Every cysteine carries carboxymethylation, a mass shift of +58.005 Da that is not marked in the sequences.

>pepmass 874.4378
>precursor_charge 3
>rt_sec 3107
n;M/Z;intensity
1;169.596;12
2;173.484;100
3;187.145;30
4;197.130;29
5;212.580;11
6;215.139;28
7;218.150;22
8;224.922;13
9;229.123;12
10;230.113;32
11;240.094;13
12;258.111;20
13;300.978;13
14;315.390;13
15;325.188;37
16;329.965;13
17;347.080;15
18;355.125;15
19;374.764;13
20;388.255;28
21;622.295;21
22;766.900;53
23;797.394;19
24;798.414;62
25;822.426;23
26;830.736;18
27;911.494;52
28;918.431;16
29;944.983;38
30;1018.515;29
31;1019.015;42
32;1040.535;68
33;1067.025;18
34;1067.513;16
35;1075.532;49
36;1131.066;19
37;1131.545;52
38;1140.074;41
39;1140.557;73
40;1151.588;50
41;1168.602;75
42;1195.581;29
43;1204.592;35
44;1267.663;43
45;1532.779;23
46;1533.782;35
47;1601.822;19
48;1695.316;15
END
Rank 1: LTQENFDLQHQVQELD[Dehydrated]GANAGLAK
Posterior probability: 85%
Mods: dehydration on D16
Calculated monoisotopic mass: 2620.2881 Da
Mass error: +1.3 ppm
Explained intensity: 67%
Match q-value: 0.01
Measured neutral mass: 2620.292 Da
Residues the ladder does not order: L1-T2, D7-Q9, H10-Q11, D16-A20, G21-L22, A23-K24
Assignments: 218.150 y2, 388.255 y4, 798.414 y9, 911.494 y10, 1040.535 y11, 1168.602 y12, 1267.663 y13, 1532.779 y15, 766.900 y15++, 944.983 y18++, 1018.515 y19++, 1075.532 y20++, 1140.074 y21++, 215.139 b2, 1151.588 y12-NH3, 1067.025 y20-NH3++, 1131.066 y21-H2O++, 1131.545 y21-NH3++, 1195.581 y22-NH3++, 197.130 b2-H2O, 325.188 b3-H2O, 187.145 a2, 230.113 internal TQ, 258.111 internal QE, 1019.015 y19++ isotope, 1533.782 y15 isotope

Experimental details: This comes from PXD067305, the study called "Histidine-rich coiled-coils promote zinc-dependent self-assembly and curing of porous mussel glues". Sample species: Mytilus edulis. Protease: trypsin. The mass spectrometer was Orbitrap Fusion.